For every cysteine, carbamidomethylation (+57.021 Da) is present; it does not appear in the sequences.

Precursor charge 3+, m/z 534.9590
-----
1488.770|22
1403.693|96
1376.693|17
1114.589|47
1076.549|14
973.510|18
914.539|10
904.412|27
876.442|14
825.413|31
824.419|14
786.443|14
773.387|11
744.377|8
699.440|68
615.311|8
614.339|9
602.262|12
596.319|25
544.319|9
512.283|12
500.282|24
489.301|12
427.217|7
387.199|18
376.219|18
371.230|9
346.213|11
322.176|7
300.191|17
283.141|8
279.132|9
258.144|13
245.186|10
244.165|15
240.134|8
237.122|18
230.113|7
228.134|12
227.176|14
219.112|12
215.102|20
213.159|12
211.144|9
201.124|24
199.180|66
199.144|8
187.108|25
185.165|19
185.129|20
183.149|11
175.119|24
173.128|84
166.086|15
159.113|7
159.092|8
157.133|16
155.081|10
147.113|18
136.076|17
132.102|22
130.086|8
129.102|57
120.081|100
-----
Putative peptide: IIDGKDMMPLLTQK, very strong
Calculated monoisotopic mass: 1601.8521 Da; Explained intensity: 25%; Backbone bonds with an ion: 7 of 13; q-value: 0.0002; Order taken from the database: D3-K5, D6-M7, P9-L10, T12-Q13
Annotation: 129.102: y1-H2O, 130.086: y1-NH3, 147.113: y1, 199.180: a2, 227.176: b2, 258.144: y2-NH3, 376.219: y3, 387.199: b7^2+, 489.301: y4, 699.440: y6, 773.387: b7, 1076.549: y9, 1376.693: y12

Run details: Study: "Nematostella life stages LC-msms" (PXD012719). The sample analysed here came from Nematostella vectensis. Protease used: trypsin. MS instrument: Q Exactive. Fragment peaks have been charge-reduced to 1+ wherever their charge could be determined.